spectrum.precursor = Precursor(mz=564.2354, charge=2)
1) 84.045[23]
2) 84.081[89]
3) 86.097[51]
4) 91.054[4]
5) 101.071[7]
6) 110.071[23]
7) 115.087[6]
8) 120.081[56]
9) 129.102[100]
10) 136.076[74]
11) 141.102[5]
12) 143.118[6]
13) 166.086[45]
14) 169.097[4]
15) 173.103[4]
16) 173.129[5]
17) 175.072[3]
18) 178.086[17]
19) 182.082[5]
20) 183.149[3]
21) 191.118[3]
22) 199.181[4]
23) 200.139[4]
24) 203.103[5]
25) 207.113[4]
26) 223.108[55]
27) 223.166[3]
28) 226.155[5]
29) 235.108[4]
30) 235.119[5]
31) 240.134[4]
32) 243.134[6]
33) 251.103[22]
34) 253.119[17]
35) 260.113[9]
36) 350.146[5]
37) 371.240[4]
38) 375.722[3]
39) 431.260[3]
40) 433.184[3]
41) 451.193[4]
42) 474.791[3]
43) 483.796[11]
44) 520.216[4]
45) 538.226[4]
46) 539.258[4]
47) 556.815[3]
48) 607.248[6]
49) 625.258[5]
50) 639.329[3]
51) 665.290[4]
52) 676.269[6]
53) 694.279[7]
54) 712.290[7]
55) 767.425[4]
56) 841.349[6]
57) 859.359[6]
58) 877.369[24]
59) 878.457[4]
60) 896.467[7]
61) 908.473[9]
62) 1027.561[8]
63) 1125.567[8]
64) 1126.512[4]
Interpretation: YSPDHTSSSF [fairly high]
Modified residues: none; Mass error: -0.4 ppm; Cleavages seen: 4 of 9; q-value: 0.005; Protein's organism: Homo sapiens; Observed mass: 1126.456 Da; Residues whose order the peaks leave open: Y1-S2, P3-D4, H5-S8
Matched peaks: 136.076 immonium Y, 120.081 immonium F, 223.108 a2, 166.086 y1, 877.369 y8, 110.071 immonium H, 251.103 b2, 253.119 y2, 859.359 y8-H2O, 625.258 internal-PDHTSS, 350.146 internal-PDH, 538.226 internal-PDHTS, 665.290 y6, 451.193 internal-PDHT, 235.108 y2-H2O

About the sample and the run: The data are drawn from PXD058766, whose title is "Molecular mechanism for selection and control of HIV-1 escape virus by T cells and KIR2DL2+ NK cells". The study covers Homo sapiens and Human immunodeficiency virus 1. The workflow contained no protease digestion step. The mass spectrometer was Q Exactive HF.